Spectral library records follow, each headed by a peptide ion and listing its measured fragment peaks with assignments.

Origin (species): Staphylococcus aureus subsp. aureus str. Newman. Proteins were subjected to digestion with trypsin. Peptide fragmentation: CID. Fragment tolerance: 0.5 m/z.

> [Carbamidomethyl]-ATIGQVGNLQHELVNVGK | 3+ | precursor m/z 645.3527
185.05 1
212.20 3 b2-H2O
230.18 3 b2
235.25 1
263.11 2
325.29 6 b3-H2O
400.39 1
447.32 2
448.37 1
481.70 4
496.57 1
514.48 1
528.41 2
538.16 3
563.51 1
569.23 4
571.43 2
580.22 1
593.65 1
596.94 2
602.79 2
614.32 1
618.79 2
623.54 3
624.62 78
626.06 4 y11++
627.46 8 b6
628.29 2 b6 isotope
629.29 2
630.53 4
633.88 54
634.64 2
636.57 10
654.65 11 y12++
684.05 1
703.97 12 y13++
704.82 4
714.23 1
738.45 2
758.87 2
759.85 3
768.20 9 y14++
778.89 1
787.82 5
788.67 2
796.72 80 y15++
797.68 4
825.41 3
830.70 2
843.94 2
844.74 5
853.28 100 y16++
854.13 6
875.40 2
903.87 10 y17++
908.85 13
909.67 1
926.43 2
958.65 1
961.61 3
962.66 8
963.76 2
1027.54 5
1028.48 4
Posterior probability: 0.85